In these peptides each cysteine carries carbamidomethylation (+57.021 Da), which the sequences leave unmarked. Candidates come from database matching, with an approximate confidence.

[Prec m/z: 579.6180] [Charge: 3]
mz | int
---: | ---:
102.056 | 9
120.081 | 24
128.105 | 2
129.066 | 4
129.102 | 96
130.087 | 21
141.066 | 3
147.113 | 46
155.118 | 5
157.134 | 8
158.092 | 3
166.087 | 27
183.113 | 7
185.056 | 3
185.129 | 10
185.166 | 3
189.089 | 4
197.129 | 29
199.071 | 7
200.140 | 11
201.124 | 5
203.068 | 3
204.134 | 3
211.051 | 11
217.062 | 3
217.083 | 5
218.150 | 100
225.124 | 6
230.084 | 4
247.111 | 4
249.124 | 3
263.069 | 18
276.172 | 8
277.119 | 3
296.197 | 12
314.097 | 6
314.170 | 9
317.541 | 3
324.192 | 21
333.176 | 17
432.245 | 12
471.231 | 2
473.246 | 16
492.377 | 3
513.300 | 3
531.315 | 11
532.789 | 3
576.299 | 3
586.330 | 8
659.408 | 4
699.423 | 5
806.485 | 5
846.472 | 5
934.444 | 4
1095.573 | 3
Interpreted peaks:
  147.113 y(1)+ +K
  218.150 y(2)+ +A
  333.176 y(3)+ +D
  432.245 y(4)+ +V
  531.315 y(5)+ +V
  659.408 y(6)+ +K
  806.485 y(7)+ +F
  532.789 y(9)++ +EE
  576.299 y(10)++ +S
  225.124 b(2)+ +[Gln->pyro-Glu]-QL
  324.192 b(3)+ +V
  471.231 b(4)+ +M[Oxidation]
  129.102 y(1)-H2O+
  130.087 y(1)-NH3+
  200.140 y(2)-H2O+
  201.124 y(2)-NH3+
  513.300 y(5)-H2O+
  197.129 a(2)+
  296.197 a(3)+
  185.056 internal-DS-H2O
  189.089 internal-SE-CO
  199.071 internal-SE-H2O
  203.068 internal-DS
  217.083 internal-SE
  247.111 internal-VM[Oxidation]
  249.124 internal-EF-CO
  263.069 internal-M[Oxidation]D
  276.172 internal-FK
  277.119 internal-EF
  314.170 internal-VVD
  102.056 immonium E
  120.081 immonium F
Sequence: [Gln->pyro-Glu]-QLVM[Oxidation]DSEEFKVVDAK
Assignment confidence: firm
Chemical formula: C76H121N17O27S
Calculated monoisotopic mass: 1735.8339 Da
Error: -1.0 ppm
Matched intensity: 78%
Bonds covered: 12 of 14
Taxon: Cupriavidus necator
Precursor neutral mass: 1735.832 Da
Residues whose order the peaks leave open: Q1-L2

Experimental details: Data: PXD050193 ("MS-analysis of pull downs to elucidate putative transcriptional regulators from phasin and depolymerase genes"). Sample source (organism): Cupriavidus necator H16. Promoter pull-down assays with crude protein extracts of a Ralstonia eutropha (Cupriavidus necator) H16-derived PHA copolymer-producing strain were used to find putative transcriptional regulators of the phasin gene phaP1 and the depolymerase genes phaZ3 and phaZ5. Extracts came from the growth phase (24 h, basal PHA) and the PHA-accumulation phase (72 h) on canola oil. Proteins were cut into peptides with trypsin. The peptides were measured on Q Exactive HF. The software merged each recognised isotope cluster into one peak at charge 1.